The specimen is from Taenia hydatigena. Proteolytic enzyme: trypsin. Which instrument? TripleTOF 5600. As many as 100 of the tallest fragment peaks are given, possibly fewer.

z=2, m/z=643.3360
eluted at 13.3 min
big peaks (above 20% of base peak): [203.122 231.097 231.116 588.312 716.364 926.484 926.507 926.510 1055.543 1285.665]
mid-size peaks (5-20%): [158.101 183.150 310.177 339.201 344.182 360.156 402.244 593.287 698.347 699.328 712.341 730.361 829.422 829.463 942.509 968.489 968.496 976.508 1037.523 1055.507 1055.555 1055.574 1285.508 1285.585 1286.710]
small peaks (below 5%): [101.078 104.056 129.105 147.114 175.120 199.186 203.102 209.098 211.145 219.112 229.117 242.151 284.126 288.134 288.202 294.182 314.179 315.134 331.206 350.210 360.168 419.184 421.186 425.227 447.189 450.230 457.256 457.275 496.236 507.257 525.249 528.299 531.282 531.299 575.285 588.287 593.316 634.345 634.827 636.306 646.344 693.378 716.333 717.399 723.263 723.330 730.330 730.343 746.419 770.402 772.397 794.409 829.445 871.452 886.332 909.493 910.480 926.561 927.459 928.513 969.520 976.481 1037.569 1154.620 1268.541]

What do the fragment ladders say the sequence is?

Since the precursor at m/z 643.3360 has charge 2+, its neutral mass is 1284.657 Da.

The y series is read from the C-terminus and starts from water plus a proton (19.018):
y1 147.114: +128.096 = K
y2 310.177: +163.063 = Y
y4 496.236: +186.059 = a gap that may be A + D, or E + G (this step gives no order)
y5 593.287: +97.051 = P
y6 730.361: +137.074 = H
y7 829.422: +99.061 = V
y8 942.509: +113.087 = L/I
y9 1055.574: +113.065 = L/I
Taking the last y ion from MH+ leaves 230.09 = a gap that may be E + T, or M + V (this step gives no order)

With a proton (1.007) as the starting point, the b ladder from the N-terminus reads:
b2 231.097: +230.090 = a gap that may be E + T, or M + V (this step gives no order)
b3 344.182: +113.085 = L/I
b4 457.275: +113.093 = L/I
b? 976.508: +519.233 = a stretch that the mass alone does not identify
Spacing between the final b ion and MH+ minus water: 291.15 = a gap that may be K + Y (this step gives no order)

Partial sequence: [230.090 Da]LLVHP[186.059 Da]YK. Mass does not tell L from I, so L stands for either.

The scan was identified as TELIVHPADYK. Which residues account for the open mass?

TE accounts for the 230.090 gap (calc. 230.090).
AD accounts for the 186.059 gap (calc. 186.064).
Peptide mass: 1284.671 Da (calculated).

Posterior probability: 90%
Identified fragments:
- y1, 147.114
- y2, 310.177
- y4, 496.236
- y5, 593.287
- y6, 730.361
- y7, 829.422
- y8, 942.509
- y9, 1055.574
- y9^2+, 528.299
- b2, 231.097
- b3, 344.182
- b4, 457.275
- b9, 976.508
- y5-18, 575.285
- y6-18, 712.341
- y9-18, 1037.569
- a2, 203.102
- precursor-18^2+, 634.345
- precursor-17^2+, 634.827